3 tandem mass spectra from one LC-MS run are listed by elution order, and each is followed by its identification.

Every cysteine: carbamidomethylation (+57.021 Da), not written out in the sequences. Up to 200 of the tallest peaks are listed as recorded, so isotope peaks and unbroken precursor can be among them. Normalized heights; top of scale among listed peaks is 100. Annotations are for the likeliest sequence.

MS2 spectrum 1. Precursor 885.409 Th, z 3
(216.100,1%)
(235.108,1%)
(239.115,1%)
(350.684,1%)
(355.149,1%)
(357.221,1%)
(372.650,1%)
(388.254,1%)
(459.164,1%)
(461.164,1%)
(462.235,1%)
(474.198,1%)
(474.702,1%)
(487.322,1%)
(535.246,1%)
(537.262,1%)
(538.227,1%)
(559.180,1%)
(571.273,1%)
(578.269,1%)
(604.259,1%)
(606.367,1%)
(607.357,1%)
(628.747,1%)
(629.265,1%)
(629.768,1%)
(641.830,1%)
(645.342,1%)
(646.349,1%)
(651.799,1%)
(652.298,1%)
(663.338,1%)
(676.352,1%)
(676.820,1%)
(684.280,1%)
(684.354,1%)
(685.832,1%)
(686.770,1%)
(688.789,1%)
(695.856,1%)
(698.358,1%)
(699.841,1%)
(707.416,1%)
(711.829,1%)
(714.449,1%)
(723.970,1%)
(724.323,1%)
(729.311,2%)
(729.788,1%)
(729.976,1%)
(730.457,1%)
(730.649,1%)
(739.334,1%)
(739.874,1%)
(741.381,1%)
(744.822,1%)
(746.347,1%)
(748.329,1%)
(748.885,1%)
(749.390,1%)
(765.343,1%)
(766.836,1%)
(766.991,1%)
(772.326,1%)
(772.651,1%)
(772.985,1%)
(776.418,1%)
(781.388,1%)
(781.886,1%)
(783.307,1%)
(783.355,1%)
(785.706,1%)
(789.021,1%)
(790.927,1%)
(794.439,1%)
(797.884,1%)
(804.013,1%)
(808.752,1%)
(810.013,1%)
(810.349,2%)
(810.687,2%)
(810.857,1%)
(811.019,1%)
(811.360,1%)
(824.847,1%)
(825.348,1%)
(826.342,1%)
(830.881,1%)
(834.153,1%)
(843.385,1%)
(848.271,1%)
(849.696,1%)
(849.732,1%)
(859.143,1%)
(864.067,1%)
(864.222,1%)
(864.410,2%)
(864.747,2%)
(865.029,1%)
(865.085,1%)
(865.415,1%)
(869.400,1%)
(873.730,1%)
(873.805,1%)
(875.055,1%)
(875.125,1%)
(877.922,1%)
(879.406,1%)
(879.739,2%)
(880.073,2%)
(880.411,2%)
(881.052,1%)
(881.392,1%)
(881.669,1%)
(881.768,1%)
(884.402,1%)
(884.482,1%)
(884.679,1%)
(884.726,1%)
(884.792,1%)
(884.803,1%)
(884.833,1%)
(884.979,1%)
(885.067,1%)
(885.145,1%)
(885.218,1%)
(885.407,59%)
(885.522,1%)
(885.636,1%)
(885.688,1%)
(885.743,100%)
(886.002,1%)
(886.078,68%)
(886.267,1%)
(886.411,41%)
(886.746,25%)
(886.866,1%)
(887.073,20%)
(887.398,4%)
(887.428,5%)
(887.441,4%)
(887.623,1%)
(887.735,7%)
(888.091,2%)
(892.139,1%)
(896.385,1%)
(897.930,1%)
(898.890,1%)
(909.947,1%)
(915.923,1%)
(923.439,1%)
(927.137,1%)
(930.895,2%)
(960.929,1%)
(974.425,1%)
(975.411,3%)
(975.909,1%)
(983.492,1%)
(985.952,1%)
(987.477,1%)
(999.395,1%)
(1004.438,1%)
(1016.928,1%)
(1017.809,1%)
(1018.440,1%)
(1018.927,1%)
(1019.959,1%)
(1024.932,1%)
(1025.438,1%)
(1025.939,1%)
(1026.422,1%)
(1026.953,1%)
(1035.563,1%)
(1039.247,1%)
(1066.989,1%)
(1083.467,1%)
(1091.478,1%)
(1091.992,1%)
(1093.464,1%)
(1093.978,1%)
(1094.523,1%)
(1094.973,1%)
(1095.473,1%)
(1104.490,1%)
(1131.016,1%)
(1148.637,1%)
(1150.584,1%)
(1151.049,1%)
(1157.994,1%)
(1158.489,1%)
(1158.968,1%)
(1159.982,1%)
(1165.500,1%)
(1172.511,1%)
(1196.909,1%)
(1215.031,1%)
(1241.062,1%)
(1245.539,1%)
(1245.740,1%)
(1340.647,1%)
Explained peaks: 535.25 y5+, 810.35 y7+, 474.20 y8++, 629.27 y10++, 686.77 y11++, 824.85 y13++, 930.90 y15++, 974.43 y16++, 1024.93 y17++, 1093.46 y18++, 1157.99 y19++, 772.33 y19+++, 606.37 b5+, 707.42 b6+, 794.44 b7+, 641.83 b11++, 216.10 y4-NH3++, 898.89 y15-CH4SO++, 776.42 b7-H2O+, 1131.02 b19-NH3++, 879.41 precursor-H2O+++, 879.74 precursor-NH3+++, 885.41 precursor+++, 474.70 y8++ 13C, 629.77 y10++ 13C, 825.35 y13++ 13C, 880.07 precursor-NH3+++ 13C, 880.41 precursor-NH3+++ 13C2, 1025.44 y17++ 13C, 1025.94 y17++ 13C2, 1158.49 y19++ 13C
Interpretation: LILEHTSPDYIDYFHQM(+15.99)SASDR
Confidence: 0.90
Molecular formula: C117H172N30O39S
Theoretical neutral mass: 2653.2119 Da
Matched intensity: 18%
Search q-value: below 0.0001

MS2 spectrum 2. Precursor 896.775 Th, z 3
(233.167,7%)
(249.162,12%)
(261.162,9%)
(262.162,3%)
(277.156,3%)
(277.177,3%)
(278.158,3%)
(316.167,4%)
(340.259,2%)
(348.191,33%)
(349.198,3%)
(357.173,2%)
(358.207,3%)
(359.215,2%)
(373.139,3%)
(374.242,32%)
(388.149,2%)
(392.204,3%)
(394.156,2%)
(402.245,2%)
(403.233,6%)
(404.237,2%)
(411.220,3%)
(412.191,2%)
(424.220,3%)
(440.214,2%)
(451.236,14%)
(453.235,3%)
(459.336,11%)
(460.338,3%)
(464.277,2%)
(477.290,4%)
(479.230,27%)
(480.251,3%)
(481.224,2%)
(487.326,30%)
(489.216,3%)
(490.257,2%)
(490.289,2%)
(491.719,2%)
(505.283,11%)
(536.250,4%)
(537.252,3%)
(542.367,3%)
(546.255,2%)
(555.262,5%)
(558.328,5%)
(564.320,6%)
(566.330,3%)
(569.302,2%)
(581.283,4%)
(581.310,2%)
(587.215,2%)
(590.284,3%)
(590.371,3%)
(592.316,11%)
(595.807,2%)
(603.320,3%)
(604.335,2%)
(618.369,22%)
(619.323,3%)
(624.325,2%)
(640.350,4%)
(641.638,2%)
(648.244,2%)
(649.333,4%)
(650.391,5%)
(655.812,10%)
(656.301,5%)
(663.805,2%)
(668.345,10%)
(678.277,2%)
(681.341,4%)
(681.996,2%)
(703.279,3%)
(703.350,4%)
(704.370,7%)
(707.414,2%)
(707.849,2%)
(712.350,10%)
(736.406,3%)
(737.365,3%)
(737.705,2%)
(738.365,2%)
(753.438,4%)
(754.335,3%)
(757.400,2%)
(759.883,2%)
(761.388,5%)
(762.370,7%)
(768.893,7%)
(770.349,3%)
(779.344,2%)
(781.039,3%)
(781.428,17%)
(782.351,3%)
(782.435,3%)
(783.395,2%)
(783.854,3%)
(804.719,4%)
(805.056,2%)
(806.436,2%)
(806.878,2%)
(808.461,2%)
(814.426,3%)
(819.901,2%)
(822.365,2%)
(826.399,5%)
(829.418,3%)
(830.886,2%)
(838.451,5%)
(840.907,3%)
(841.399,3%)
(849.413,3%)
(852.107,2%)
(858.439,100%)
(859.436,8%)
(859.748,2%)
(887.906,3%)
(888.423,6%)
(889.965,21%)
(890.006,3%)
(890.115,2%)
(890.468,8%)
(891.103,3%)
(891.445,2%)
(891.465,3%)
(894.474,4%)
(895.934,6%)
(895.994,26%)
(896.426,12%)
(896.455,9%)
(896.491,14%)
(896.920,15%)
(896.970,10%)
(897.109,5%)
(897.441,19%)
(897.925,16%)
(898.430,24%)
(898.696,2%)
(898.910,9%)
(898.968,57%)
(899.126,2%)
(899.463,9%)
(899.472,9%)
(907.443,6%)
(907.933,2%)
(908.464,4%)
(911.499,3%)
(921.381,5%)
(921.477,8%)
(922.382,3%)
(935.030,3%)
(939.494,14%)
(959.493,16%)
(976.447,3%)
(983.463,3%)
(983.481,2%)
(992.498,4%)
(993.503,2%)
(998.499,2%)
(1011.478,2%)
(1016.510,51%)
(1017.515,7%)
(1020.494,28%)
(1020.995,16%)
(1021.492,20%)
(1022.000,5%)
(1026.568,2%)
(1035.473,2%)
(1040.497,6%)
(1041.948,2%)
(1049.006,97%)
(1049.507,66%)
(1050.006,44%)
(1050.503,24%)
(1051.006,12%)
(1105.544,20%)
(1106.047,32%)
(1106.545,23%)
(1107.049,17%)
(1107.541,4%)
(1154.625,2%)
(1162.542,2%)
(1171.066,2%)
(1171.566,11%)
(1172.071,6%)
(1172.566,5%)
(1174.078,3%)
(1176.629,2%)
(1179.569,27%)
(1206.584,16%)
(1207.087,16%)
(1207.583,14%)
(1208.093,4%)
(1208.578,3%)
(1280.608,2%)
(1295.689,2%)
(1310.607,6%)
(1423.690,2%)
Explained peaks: 358.21 y3+, 558.33 y5+, 806.44 y7+, 921.48 y8+, 992.50 y9+, 1176.63 y11+, 814.43 y14++, 907.44 y16++, 1020.49 y18++, 1049.01 y19++, 1105.54 y20++, 1171.07 y21++, 1206.58 y22++, 277.16 b2+, 348.19 b3+, 479.23 b4+, 592.32 b5+, 649.33 b6+, 663.81 b12++, 898.43 y16-H2O++, 1011.48 y18-H2O++, 1040.50 y19-NH3++, 1162.54 y21-NH3++, 1171.57 b11-H2O+, 783.85 b14-NH3++, 249.16 a2+, 451.24 a4+, 564.32 a5+, 891.10 precursor-NH3+++, 316.17 int AMI, 349.20 b3+ 13C, 891.45 precursor-NH3+++ 13C, 993.50 y9+ 13C, 1021.00 y18++ 13C, 1021.49 y18++ 13C2, 1022.00 y18++ 13C3, 1049.51 y19++ 13C, 1050.01 y19++ 13C2, 1050.50 y19++ 13C3, 1106.05 y20++ 13C, 1106.55 y20++ 13C2, 1107.05 y20++ 13C3, 1172.57 b11-H2O+ 13C, 1207.09 y22++ 13C, 1207.58 y22++ 13C2, 1208.09 y22++ 13C3
Interpretation: LYAMIGPEGEQHWAIADFTSINPK
Confidence: 0.90
Molecular formula: C123H182N30O36S
Theoretical neutral mass: 2687.3054 Da
Matched intensity: 39%
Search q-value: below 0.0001

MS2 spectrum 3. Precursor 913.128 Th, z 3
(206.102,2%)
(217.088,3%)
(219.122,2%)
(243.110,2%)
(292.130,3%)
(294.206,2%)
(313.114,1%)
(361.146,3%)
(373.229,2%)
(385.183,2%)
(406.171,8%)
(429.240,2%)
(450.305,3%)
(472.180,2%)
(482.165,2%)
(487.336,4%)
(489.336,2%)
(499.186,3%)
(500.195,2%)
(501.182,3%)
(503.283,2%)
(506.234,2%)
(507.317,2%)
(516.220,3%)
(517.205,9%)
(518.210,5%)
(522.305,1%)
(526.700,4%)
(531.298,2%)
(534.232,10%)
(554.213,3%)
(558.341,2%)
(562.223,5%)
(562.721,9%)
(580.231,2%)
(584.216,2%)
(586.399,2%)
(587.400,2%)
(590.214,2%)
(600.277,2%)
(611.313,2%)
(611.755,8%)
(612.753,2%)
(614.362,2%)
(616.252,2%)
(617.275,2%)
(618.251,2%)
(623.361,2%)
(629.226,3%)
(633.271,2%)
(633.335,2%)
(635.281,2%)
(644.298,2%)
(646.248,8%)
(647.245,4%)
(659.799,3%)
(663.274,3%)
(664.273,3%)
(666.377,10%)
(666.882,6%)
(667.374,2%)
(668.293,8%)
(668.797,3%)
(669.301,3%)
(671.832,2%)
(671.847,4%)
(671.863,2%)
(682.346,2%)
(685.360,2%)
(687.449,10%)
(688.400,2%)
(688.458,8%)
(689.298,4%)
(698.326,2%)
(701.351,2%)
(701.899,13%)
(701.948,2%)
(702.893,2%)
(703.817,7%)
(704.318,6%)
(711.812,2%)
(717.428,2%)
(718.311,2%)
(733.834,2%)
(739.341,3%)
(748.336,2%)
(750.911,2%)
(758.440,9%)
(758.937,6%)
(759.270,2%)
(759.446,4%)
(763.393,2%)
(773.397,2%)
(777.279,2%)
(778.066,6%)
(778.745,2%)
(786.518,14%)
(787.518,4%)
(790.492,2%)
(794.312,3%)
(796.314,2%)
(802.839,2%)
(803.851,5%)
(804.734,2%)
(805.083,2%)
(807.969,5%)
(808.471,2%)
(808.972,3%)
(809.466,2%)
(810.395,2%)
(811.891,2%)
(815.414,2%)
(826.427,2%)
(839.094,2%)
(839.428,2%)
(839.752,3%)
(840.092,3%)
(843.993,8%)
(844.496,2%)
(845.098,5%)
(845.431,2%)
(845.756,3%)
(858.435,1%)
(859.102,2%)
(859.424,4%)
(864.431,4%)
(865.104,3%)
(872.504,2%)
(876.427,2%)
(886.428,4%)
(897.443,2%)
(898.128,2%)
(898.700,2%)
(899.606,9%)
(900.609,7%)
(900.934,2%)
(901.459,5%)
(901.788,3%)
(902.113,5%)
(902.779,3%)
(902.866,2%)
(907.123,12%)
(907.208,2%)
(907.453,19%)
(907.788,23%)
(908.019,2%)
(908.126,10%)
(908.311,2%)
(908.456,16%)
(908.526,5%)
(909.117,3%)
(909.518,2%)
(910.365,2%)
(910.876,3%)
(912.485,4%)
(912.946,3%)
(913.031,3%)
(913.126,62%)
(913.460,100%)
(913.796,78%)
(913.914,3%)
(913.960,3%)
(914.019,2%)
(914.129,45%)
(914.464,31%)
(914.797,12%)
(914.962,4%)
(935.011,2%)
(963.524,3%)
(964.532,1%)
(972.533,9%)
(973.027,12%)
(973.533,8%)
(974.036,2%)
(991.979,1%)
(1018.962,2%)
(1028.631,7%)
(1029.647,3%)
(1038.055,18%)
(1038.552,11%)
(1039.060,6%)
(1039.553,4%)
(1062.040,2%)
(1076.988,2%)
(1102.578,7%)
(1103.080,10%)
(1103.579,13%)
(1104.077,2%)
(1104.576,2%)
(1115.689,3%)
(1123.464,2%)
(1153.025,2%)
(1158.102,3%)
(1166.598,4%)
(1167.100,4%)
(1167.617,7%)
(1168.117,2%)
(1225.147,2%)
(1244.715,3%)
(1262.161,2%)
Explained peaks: 487.34 y4+, 586.40 y5+, 687.45 y6+, 786.52 y7+, 899.61 y8+, 450.31 y8++, 1028.63 y9+, 1115.69 y10+, 558.34 y10++, 1244.72 y11+, 666.38 y12++, 701.90 y13++, 758.44 y14++, 807.97 y15++, 908.02 y17++, 972.53 y18++, 1038.06 y19++, 1102.58 y20++, 1166.60 y21++, 845.10 y23+++, 292.13 b3+, 406.17 b4+, 534.23 b5+, 663.27 b6+, 794.31 b7+, 963.52 y18-H2O++, 1158.10 y21-NH3++, 516.22 b5-H2O+, 517.21 b5-NH3+, 646.25 b6-NH3+, 777.28 b7-NH3+, 506.23 a5+, 635.28 a6+, 907.12 precursor-H2O+++, 913.13 precursor+++, 243.11 int NQ, 518.21 b5-NH3+ 13C, 666.88 y12++ 13C, 688.46 y6+ 13C, 758.94 y14++ 13C, 787.52 y7+ 13C, 808.47 y15++ 13C, 808.97 y15++ 13C2, 845.43 y23+++ 13C, 900.61 y8+ 13C, 907.45 precursor-H2O+++ 13C, 907.79 precursor-H2O+++ 13C2, 908.13 precursor-H2O+++ 13C3, 913.46 precursor+++ 13C, 913.80 precursor+++ 13C2, 973.03 y18++ 13C, 973.53 y18++ 13C2, 974.04 y18++ 13C3, 1038.55 y19++ 13C, 1039.06 y19++ 13C2, 1039.55 y19++ 13C3, 1103.08 y20++ 13C, 1103.58 y20++ 13C2, 1104.08 y20++ 13C3, 1167.10 y21++ 13C
Interpretation: FGSNQEMEEAVLASESELVTVALKR
Confidence: 0.98
Molecular formula: C117H193N31O42S
Theoretical neutral mass: 2736.3640 Da
Matched intensity: 57%
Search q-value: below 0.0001

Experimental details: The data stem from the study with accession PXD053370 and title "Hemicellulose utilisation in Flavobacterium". The sample was obtained from Flavobacterium sp. F52. Digestion protease: trypsin. Note that the instrument was Orbitrap Fusion.